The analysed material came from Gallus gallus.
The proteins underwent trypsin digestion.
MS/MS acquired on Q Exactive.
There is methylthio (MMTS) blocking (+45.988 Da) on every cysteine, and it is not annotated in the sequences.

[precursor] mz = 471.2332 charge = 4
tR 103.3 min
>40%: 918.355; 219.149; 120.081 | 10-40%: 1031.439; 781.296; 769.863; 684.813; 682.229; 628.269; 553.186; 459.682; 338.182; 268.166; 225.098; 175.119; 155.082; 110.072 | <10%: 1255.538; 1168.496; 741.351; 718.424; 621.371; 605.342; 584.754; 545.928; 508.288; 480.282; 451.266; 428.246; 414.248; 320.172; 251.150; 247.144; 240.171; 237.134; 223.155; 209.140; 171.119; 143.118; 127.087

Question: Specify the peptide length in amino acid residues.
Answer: The peptide is 16 residues long.

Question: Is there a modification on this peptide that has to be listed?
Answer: None.

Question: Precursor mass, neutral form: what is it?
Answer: The value is 1880.904 Da, the product of (m/z − 1.00728) and 4.

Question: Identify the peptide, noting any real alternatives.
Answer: VFPGIISHIHVENCDR
Confidence: very high

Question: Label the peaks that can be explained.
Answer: [(175.119, "y1"), (553.186, "y4"), (682.229, "y5"), (781.296, "y6"), (918.355, "y7"), (459.682, "y7^2"), (1031.439, "y8"), (1168.496, "y9"), (584.754, "y9^2"), (1255.538, "y10"), (628.269, "y10^2"), (684.813, "y11^2"), (741.351, "y12^2"), (769.863, "y13^2"), (545.928, "y14^3"), (247.144, "b2"), (219.149, "a2"), (127.087, "PG-CO internal"), (155.082, "PG internal"), (209.140, "HV-CO internal"), (223.155, "HI-CO internal"), (225.098, "SH internal"), (237.134, "HV internal"), (251.150, "HI internal"), (268.166, "PGI internal"), (320.172, "ISH-H2O internal"), (338.182, "ISH internal"), (451.266, "IISH internal"), (605.342, "PGIISH internal"), (110.072, "imm H"), (120.081, "imm F")]